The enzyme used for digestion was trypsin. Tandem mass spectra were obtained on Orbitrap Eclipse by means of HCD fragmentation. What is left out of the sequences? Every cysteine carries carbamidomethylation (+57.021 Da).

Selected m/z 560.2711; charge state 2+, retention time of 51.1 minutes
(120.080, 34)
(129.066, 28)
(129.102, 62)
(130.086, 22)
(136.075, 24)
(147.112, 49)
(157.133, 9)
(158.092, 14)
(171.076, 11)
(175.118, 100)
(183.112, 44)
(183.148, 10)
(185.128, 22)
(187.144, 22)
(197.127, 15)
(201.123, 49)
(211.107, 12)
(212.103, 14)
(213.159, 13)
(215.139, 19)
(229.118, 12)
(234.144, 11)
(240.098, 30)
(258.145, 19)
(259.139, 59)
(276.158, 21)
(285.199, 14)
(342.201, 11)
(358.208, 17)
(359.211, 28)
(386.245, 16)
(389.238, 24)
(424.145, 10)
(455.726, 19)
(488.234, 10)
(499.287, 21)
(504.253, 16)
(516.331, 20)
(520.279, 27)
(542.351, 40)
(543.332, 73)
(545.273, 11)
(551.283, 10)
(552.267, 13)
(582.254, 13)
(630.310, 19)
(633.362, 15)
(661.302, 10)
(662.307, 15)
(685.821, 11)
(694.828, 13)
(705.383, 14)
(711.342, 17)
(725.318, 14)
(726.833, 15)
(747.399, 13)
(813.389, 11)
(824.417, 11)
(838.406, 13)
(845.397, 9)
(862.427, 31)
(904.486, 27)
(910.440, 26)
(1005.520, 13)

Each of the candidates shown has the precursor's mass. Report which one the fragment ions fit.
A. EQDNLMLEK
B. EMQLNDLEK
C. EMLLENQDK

The answer is A.

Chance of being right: 0.99
Interpreted peaks: y1 at 147.11; y2 at 276.16; y3 at 389.24; y4 at 520.28; y5 at 633.36; y6 at 747.40; y7 at 862.43; y1-H2O at 129.10; y1-NH3 at 130.09; y2-H2O at 258.15; y7-NH3 at 845.40; b2-H2O at 240.10; b5-H2O at 582.25